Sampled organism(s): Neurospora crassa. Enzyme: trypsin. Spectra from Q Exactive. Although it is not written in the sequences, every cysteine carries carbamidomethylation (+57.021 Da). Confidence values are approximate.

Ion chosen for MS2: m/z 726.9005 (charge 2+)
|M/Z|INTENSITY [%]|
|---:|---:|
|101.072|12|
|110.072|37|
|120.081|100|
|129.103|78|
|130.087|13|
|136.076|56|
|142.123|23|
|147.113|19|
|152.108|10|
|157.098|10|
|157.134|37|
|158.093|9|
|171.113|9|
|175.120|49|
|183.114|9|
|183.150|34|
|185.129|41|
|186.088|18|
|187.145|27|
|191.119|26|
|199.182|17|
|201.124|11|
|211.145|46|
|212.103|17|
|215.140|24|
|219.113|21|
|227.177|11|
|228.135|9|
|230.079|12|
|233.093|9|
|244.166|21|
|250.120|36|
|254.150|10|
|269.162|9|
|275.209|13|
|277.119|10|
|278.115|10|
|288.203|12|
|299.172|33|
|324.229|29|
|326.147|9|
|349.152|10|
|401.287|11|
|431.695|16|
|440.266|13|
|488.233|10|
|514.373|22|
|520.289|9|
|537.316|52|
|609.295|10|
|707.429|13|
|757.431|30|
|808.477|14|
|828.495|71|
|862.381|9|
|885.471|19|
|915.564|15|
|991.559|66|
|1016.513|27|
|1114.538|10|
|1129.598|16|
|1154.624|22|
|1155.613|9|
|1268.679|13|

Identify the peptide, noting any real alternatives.
LANYYANELLLR - confident

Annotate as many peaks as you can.
immonium Y = 136.076, a2 = 157.134, y1-NH3 = 158.093, y1 = 175.120, b2 = 185.129, y2 = 288.203, b3 = 299.172, int(ANY) = 349.152, y3 = 401.287, y4 = 514.373, y7 = 828.495, y8 = 991.559, y9 = 1154.624